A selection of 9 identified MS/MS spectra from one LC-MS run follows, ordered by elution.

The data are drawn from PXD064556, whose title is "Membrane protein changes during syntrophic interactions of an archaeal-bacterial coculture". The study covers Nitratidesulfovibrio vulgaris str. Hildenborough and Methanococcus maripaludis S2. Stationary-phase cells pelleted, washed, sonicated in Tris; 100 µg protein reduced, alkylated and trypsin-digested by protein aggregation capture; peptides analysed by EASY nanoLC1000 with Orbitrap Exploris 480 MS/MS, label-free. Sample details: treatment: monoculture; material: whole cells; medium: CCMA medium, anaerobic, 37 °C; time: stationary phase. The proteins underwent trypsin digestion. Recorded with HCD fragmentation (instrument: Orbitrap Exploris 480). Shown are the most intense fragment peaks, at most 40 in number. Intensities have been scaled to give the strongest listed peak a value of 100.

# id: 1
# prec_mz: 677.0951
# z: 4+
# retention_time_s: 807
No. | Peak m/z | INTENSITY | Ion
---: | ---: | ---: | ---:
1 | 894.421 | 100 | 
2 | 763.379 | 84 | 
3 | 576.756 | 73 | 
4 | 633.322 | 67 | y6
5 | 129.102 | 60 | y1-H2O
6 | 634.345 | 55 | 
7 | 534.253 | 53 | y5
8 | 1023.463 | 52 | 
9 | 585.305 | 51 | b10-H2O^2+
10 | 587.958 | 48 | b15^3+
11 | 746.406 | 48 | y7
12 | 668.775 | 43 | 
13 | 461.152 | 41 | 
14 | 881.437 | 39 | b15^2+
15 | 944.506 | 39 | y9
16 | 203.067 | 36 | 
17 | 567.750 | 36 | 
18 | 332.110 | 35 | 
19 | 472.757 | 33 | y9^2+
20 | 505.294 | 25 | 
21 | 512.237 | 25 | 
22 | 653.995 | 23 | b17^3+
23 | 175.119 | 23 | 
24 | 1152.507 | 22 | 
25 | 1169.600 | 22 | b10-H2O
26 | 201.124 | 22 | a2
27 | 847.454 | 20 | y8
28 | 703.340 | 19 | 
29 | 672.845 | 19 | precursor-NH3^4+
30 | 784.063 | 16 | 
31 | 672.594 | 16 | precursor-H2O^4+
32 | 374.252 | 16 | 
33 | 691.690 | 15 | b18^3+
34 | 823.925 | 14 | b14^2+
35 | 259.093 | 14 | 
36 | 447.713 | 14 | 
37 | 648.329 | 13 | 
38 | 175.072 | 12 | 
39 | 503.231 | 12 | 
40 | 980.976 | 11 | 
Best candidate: DIKHIEEHGKMKEADPTLVSDNAK (confidence 0.90)
Error: +0.8 ppm
Matched intensity: 43%
Organism: Methanococcus maripaludis
Probable co-eluting peptide: SDEEMEEMAKR [z=2] - 175.119 y1 | 203.067 b2 | 332.110 b3 | 374.252 y3 | 461.152 b4 | 505.294 y4 | 763.379 y6 | 894.421 y7 | 1023.463 y8 | 1152.507 y9

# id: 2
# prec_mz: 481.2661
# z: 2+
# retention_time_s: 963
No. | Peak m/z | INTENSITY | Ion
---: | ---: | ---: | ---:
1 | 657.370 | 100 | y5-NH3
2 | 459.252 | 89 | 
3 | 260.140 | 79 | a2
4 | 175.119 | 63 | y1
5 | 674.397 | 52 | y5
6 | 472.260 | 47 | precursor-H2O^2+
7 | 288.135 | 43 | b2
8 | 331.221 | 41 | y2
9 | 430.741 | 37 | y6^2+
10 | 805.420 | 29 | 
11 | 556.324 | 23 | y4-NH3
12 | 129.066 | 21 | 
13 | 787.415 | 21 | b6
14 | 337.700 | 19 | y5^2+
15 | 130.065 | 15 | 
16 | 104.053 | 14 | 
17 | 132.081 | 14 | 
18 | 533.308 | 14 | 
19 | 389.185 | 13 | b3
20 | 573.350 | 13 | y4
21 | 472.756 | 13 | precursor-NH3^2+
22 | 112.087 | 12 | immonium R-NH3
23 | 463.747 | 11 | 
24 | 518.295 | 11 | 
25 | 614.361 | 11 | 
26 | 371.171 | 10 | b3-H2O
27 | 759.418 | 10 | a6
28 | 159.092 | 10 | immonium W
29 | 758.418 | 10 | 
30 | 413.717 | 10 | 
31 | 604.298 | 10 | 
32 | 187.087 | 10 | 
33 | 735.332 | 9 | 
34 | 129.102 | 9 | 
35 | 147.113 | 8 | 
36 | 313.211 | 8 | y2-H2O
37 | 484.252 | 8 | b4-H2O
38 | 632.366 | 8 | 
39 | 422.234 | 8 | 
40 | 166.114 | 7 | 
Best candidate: TWTLERR (confidence 0.98)
Error: +3.7 ppm
Matched intensity: 66%
Organism: Methanococcus maripaludis

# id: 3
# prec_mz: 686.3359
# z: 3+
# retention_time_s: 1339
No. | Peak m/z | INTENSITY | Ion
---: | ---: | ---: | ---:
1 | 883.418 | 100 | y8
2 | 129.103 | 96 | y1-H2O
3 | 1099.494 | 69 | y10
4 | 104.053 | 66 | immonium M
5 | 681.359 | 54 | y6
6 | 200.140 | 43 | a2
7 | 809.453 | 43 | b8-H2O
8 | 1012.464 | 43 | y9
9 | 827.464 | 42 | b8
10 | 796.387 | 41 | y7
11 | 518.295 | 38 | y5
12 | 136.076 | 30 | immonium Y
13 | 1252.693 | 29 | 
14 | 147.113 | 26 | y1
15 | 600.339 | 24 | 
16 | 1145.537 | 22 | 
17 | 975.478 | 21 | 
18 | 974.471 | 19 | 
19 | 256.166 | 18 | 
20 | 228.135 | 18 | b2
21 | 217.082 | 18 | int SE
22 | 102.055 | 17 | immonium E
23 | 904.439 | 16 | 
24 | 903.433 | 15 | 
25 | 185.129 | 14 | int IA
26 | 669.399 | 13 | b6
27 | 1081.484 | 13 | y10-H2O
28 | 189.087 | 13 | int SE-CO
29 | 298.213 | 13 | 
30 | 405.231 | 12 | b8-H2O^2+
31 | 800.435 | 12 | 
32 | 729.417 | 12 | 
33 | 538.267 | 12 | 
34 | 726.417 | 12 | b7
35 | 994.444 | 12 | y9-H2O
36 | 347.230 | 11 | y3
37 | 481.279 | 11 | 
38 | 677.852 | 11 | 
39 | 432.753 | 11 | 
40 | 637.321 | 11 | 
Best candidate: NIKIAEGTMSESDYGNSIK (confidence 0.99)
Error: +3.7 ppm
Matched intensity: 77%
Organism: Methanococcus maripaludis

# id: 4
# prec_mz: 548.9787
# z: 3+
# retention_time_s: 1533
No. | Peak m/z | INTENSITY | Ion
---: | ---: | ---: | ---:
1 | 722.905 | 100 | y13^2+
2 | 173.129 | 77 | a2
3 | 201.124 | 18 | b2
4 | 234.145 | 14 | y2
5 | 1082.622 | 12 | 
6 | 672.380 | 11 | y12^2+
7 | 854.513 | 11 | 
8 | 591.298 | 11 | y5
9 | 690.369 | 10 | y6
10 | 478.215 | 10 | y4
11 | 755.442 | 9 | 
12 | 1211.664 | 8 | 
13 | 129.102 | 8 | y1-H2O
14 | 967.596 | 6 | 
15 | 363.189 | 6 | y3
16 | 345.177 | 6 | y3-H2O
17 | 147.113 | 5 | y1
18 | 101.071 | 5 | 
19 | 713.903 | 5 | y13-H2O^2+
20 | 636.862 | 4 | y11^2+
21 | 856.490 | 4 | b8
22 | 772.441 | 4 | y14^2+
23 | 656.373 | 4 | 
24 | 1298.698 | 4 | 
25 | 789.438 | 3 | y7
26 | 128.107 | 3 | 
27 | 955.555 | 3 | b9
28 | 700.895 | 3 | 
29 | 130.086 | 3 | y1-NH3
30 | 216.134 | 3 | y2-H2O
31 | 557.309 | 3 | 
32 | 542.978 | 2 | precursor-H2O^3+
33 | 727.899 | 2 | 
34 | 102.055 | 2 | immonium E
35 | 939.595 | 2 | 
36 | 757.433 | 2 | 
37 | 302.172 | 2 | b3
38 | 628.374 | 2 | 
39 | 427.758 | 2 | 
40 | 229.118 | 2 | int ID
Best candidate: TVTAIRDVVVIDESK (confidence 0.99)
Error: +3.0 ppm
Matched intensity: 80%
Organism: Methanococcus maripaludis

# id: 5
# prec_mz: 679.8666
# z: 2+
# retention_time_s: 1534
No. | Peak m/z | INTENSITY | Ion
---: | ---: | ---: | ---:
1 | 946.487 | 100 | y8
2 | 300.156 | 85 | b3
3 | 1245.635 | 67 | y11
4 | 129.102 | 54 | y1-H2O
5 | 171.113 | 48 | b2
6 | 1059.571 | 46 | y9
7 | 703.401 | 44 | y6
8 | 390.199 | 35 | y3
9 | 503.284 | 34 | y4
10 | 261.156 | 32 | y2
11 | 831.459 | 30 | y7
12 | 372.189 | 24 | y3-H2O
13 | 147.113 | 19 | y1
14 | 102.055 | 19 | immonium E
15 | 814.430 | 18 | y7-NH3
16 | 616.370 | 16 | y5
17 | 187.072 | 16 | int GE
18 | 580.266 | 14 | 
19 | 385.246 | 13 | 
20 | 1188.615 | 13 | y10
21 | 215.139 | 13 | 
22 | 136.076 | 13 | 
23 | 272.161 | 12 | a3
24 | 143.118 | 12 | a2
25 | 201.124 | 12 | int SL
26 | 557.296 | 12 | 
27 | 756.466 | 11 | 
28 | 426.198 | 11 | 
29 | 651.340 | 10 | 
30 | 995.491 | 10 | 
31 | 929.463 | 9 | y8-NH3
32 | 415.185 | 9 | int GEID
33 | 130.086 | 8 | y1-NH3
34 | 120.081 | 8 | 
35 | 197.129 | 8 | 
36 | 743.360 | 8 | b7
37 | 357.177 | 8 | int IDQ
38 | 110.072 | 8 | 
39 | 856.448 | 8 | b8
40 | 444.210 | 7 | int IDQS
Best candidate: IGEIDQSLIENK (confidence 0.99)
Error: +7.2 ppm
Matched intensity: 86%
Organism: Methanococcus maripaludis

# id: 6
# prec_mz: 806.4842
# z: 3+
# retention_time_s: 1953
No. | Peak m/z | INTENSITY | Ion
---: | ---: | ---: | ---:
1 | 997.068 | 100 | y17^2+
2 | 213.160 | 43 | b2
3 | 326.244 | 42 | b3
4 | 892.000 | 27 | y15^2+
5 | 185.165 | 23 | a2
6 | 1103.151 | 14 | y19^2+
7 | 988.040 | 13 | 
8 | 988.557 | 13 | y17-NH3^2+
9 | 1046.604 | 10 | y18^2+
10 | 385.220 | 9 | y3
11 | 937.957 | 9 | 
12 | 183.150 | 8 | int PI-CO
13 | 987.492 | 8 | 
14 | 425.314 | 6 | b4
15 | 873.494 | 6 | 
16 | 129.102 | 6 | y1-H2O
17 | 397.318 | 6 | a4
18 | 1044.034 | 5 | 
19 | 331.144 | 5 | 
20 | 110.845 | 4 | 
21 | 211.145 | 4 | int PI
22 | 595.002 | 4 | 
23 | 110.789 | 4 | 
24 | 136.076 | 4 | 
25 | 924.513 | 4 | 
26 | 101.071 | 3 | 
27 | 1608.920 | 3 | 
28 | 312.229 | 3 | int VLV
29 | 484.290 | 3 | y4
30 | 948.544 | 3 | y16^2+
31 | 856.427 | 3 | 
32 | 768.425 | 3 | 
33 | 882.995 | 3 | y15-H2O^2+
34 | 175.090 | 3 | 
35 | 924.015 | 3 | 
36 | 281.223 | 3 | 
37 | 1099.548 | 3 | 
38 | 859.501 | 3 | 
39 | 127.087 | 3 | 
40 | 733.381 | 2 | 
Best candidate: IVLVPIPNETARLEIFKVHTK (confidence 0.90)
Error: +4.2 ppm
Matched intensity: 77%
Organism: Methanococcus maripaludis

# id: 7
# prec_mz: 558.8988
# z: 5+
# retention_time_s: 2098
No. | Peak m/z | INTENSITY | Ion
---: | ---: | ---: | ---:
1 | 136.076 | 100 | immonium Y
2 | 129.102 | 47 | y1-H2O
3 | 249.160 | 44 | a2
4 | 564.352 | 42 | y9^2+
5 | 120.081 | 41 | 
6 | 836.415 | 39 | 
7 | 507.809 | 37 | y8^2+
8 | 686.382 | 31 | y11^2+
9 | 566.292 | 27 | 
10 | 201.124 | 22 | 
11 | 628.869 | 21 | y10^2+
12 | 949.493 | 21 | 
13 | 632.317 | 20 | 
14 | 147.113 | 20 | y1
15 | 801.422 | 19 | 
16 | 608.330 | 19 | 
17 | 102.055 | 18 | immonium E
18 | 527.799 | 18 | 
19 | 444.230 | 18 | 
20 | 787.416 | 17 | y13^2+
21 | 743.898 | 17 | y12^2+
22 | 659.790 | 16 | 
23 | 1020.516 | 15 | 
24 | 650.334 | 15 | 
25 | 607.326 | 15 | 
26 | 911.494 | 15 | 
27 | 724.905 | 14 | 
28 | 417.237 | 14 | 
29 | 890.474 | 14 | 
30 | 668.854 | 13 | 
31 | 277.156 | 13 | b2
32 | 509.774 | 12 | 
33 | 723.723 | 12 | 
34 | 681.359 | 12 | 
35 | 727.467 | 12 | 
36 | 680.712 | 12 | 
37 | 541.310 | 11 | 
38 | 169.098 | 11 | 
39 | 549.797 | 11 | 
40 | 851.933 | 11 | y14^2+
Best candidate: YLNDVEKLLESDDELERLQNKVK (confidence 0.90)
Error: +4.6 ppm
Matched intensity: 47%
Organism: Methanococcus maripaludis

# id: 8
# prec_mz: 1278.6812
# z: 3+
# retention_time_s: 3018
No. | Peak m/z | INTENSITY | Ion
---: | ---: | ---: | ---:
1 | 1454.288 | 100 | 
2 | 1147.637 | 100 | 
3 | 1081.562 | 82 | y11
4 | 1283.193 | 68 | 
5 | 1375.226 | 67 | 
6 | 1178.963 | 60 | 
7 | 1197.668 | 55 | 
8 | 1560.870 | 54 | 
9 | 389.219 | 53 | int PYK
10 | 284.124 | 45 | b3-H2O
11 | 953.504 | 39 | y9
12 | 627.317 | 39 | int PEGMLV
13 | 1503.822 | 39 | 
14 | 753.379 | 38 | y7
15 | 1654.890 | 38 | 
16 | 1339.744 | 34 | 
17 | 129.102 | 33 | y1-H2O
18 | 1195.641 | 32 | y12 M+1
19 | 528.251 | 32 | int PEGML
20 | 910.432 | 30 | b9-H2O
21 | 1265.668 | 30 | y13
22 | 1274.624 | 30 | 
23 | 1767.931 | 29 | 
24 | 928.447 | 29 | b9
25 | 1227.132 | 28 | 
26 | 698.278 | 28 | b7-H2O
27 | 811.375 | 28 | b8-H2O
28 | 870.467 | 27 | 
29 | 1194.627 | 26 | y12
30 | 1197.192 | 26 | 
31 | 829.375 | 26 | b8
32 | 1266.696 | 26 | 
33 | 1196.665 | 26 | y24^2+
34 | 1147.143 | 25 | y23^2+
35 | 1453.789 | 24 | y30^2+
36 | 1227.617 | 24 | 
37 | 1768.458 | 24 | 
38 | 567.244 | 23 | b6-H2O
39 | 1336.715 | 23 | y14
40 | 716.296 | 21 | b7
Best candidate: EATPEGMLVSAAIGDVPYKPGTVTLAALGATVSGADYIK (confidence 0.90)
Error: +10.7 ppm
Matched intensity: 47%
Organism: Methanococcus maripaludis

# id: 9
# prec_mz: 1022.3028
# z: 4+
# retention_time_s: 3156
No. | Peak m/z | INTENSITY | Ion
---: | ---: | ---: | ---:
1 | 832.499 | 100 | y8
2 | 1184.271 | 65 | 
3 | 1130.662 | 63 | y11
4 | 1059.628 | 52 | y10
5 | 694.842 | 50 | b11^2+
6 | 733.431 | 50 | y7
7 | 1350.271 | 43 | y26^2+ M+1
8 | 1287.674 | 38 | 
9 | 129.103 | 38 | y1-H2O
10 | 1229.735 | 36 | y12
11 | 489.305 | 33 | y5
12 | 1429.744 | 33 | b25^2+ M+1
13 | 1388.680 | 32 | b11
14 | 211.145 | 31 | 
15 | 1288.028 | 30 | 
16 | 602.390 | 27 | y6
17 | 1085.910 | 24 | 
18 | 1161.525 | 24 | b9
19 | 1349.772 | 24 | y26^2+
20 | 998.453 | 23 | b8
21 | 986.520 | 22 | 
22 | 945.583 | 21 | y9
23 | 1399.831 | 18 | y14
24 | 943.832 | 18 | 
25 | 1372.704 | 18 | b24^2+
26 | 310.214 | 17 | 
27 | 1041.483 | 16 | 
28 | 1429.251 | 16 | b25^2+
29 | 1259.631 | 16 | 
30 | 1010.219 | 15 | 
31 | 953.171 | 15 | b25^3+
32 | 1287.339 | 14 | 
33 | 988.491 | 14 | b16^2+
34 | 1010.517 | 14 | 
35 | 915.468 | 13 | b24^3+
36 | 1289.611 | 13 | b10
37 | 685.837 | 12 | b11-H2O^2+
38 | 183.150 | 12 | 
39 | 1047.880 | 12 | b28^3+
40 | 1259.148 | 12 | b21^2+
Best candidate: GYEEKYEVYKVPFTEIANKEVGLGIVANIVMLGALTK (confidence 0.90)
Error: +0.5 ppm
Matched intensity: 70%
Organism: Methanococcus maripaludis